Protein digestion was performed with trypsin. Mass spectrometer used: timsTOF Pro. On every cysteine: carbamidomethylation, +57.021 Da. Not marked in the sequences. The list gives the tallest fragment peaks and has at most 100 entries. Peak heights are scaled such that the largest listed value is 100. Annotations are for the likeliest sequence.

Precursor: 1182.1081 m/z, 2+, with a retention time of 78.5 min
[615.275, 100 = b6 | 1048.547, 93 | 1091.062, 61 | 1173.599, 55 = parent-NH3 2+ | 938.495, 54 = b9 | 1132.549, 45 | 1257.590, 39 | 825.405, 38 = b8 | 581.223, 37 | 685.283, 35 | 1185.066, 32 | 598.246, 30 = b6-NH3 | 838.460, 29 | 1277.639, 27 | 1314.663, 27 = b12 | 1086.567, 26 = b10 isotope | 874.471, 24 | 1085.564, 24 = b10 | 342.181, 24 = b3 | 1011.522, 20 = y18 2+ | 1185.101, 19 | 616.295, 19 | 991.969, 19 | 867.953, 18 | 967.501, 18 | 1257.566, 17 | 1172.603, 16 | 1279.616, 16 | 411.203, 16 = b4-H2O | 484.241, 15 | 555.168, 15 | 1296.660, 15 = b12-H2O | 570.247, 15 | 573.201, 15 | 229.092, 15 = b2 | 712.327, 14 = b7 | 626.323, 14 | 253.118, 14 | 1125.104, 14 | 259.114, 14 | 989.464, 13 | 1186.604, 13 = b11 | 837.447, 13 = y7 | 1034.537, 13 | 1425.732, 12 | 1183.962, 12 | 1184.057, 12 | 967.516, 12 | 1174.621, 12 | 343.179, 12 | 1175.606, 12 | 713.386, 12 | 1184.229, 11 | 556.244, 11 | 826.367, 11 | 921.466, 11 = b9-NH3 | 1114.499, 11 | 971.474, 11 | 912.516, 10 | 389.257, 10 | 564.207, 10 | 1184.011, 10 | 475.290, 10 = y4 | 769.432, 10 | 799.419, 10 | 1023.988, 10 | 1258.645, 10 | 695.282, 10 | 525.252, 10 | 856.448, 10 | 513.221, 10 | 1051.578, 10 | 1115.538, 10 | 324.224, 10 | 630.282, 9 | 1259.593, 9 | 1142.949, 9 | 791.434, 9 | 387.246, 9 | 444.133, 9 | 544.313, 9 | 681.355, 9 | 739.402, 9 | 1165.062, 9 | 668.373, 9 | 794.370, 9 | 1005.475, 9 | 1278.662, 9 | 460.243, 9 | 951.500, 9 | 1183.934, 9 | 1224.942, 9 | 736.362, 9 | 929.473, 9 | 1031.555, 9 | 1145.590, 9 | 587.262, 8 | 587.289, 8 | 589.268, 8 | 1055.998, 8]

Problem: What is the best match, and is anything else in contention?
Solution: {"NNLSGEPLLFTQPDFTNLNTK": "99%"}